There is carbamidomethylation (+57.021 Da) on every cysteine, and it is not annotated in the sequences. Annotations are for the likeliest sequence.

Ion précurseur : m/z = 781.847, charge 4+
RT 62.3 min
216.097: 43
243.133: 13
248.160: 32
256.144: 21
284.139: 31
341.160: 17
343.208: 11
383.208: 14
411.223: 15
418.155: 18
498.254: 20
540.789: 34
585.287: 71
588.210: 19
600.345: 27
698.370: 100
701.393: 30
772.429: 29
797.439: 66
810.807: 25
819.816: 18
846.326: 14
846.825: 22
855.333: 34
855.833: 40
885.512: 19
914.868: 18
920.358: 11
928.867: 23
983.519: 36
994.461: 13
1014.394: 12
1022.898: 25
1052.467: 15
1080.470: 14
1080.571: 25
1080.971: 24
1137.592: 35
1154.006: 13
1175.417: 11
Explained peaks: 248.160 is y2 +TK, 411.223 is y3 +Y, 498.254 is y4 +S, 585.287 is y5 +S, 698.370 is y6 +I, 797.439 is y7 +V, 983.519 is y8 +W, 1080.571 is y9 +P, 540.789 is y9++, 1137.592 is y10 +G, 1080.470 is y20++, 1154.006 is y21++ +F, 216.097 is b2 +NT, 418.155 is b4 +SD, 1175.417 is b11, 284.139 is y5-H2O++, 243.133 is int. IE, 341.160 is int. GPW, 383.208 is int. PWV, 1080.971 is y20++ iso1
Rank 1: NTSDIESAFGDGAYATAFMGPWVISSYTK, carrying a potassium ion in place of a proton (+37.956 Da) at an undetermined site (prob. 90%)
Observed mass: 3123.359 Da

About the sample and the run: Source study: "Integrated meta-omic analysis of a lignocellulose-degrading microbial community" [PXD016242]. Sample details: organism: SEM1b microbial consortium (Ruminiclostridium thermocellum, Coprothermobacter proteolyticus, Methanothermobacter thermautotrophicus and others); material: cells from culture; medium: spruce cellulose medium; time: 18 h. Enzymatic digestion was performed using trypsin. MS2 spectra: HCD, acquired on Q Exactive.